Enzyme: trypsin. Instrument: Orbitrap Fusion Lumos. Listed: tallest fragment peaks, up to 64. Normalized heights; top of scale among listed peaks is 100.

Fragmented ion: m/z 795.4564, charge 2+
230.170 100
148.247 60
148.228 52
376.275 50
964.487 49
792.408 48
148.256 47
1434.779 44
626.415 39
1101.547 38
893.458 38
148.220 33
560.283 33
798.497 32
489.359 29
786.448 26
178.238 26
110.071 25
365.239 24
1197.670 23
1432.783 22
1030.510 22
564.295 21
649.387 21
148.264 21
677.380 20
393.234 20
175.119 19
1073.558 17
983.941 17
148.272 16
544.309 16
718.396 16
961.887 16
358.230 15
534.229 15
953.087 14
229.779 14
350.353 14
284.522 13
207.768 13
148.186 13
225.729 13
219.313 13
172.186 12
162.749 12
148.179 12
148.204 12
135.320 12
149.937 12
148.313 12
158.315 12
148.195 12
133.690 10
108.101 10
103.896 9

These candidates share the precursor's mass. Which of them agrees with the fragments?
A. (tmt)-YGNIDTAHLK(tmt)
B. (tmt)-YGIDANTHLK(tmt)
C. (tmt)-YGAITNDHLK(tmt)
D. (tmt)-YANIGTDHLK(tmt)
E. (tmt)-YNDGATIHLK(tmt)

(tmt)-YGNIDTAHLK(tmt) (A). For the b and y ions, the match counts are 12 for A, 7 for B, 7 for C, 7 for D and 7 for E.

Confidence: 99%
Peak identities: y1 376.275 | y2 489.359 | y3 626.415 | y5 798.497 | y9 1197.670 | b1 393.234 | b3 564.295 | b4 677.380 | b5 792.408 | b6 893.458 | b7 964.487 | b8 1101.547 | a1 365.239 | a4 649.387 | a8 1073.558 | parent-H2O^2+ 786.448 | imm. H 110.071 | tag ion 230.170